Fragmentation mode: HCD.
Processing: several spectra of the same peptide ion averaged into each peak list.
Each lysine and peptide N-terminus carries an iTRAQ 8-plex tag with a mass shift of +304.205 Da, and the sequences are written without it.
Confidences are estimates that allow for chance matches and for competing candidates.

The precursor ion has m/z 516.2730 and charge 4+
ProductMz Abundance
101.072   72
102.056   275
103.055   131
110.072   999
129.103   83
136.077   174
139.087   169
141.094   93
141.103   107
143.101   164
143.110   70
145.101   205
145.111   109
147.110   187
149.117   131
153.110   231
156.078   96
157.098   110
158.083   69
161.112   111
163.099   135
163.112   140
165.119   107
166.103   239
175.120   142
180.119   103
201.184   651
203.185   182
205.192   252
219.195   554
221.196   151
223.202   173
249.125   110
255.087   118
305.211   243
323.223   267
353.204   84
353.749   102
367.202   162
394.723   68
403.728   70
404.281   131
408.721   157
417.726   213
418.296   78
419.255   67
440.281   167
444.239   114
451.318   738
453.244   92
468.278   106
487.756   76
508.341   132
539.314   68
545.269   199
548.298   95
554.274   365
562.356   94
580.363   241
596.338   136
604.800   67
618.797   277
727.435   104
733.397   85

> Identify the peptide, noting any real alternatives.
YAGHTASDEVFEK 99%

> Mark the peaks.
451.318: y1+, 580.363: y2+, 727.435: y3+, 468.278: b1+, 539.314: b2+, 596.338: b3+, 733.397: b4+, 367.202: b4++, 417.726: b5++, 453.244: b6++, 554.274: b8++, 618.797: b9++, 562.356: y2-H2O+, 408.721: b5-H2O++, 444.239: b6-H2O++, 487.756: b7-H2O++, 545.269: b8-H2O++, 440.281: a1+, 102.056: imm(E), 110.072: imm(H), 136.077: imm(Y), 305.211: whole tag